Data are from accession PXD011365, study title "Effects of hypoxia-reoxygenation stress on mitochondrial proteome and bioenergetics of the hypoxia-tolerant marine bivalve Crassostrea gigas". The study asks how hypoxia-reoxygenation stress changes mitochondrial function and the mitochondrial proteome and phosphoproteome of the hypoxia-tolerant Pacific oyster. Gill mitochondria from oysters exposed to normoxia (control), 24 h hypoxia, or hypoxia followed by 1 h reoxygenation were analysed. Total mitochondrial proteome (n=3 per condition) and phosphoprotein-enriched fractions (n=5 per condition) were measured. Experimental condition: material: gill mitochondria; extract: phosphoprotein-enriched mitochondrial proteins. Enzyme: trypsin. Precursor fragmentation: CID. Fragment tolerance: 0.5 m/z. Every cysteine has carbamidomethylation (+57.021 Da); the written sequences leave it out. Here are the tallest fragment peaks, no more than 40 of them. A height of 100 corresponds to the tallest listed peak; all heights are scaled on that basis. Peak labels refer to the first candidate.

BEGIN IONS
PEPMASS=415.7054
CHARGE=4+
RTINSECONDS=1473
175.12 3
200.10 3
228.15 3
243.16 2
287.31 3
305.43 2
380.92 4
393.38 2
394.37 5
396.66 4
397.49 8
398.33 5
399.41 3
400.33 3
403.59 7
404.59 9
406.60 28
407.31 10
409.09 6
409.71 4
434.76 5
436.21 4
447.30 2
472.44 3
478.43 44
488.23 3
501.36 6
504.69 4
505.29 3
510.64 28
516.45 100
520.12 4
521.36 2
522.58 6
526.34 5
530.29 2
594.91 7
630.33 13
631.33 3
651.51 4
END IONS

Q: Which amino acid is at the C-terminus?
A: Lysine, symbol K.

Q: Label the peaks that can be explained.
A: y4 at 447.30, y10(2+) at 526.34, y11(2+) +H at 594.91, y12(2+) +L at 651.51, y14(3+) +NM at 516.45, b2 +IN at 228.15, a2 at 200.10, b9(2+) or y13(3+) at 478.43, y14-H2O(3+) or y14-NH3(3+) at 510.64

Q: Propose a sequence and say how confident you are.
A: INMLHGSDSEETAKK
Reliability: confident, 99%
Not ruled out: none

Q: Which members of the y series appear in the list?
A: y4, y10, y11, y12 and y14.

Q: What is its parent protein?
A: Thioredoxin domain-containing protein 3-like protein (CGI_10014958, K1QZ84), residues 422 to 436 (shared; other genes: 6).